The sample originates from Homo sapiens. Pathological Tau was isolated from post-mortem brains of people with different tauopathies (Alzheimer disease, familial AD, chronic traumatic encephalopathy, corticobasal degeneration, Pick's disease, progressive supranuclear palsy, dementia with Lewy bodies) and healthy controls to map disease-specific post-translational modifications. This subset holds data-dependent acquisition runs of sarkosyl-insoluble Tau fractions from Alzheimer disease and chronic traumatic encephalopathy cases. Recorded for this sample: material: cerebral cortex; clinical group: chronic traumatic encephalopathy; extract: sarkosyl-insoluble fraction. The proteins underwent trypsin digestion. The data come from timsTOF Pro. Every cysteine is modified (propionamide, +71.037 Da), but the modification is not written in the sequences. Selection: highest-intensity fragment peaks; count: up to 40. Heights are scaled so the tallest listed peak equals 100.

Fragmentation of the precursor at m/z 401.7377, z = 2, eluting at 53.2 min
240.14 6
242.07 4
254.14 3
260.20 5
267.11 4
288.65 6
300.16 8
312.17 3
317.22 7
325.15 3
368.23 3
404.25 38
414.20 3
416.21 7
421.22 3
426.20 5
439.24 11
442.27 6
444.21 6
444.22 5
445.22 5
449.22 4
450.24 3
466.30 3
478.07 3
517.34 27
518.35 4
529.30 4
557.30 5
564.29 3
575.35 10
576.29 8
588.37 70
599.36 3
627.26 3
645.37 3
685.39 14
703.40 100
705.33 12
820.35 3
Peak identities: y7 (703.40), y6 (588.37), y4 (404.25), y5 (517.34), y7-18 (685.39), int. DAL (300.16), y3 (317.22), y2 (260.20)
Call: VDALSGLK
Assignment confidence: 0.99
Molecular formula: C35H63N9O12; Calculated monoisotopic mass: 801.4596 Da; Matched intensity: 64%; Bonds covered: 6 of 7; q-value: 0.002; Measured neutral mass: 801.461 Da; Peptide ends: one end was not made by the enzyme; Residues the ladder does not order: L7-K8